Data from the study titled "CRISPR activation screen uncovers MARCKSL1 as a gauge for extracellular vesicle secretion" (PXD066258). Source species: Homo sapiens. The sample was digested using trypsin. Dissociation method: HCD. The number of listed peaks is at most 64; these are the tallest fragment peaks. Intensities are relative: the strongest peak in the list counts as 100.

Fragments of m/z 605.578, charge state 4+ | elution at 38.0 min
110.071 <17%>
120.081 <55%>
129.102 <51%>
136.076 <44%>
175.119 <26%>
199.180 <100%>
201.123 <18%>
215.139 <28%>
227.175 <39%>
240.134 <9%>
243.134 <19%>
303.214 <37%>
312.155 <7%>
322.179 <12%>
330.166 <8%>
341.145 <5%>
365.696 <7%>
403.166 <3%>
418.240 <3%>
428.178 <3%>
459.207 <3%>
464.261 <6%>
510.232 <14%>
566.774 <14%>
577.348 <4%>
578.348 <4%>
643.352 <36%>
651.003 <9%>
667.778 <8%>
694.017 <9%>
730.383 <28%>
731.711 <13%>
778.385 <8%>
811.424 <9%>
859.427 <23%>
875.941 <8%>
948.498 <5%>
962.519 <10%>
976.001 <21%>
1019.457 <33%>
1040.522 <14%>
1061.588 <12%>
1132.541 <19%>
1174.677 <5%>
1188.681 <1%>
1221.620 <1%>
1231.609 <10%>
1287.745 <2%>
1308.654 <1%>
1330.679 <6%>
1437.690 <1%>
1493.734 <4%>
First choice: LLIESLEKYVVLC(+57.02)ESPQDKR, confident
PTMs: carbamidomethylation on C13
Molecular formula: C107H179N27O34S
Matched intensity: 76%
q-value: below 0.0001
Source protein: TBC1 domain family member 15 (TBC1D15, Q8TC07)
Neutral mass: 2418.283 Da
Order not shown by the fragments: S5-L6, P16-Q17
Labelled peaks: 136.076 (imm. Y), 175.119 (y1), 199.180 (a2), 201.123 (int(SL)), 215.139 (int(IE-CO)), 227.175 (b2), 243.134 (int(IE)), 303.214 (y2), 312.155 (int(IES-H2O)), 322.179 (y5++), 330.166 (int(IES)), 341.145 (int(PQD)), 365.696 (y6++), 403.166 (int(LC(+57.02)E)), 418.240 (y3), 428.178 (int(SPQD)), 459.207 (int(ESLE)), 510.232 (y8++), 566.774 (y9++), 643.352 (y5), 651.003 (y16+++), 694.017 (y17+++), 730.383 (y6), 731.711 (y18+++), 811.424 (y13++), 859.427 (y7), 875.941 (y14++), 976.001 (y16++), 1019.457 (y8), 1040.522 (y17++), 1132.541 (y9), 1188.681 (b10), 1231.609 (y10), 1287.745 (b11), 1330.679 (y11), 1493.734 (y12)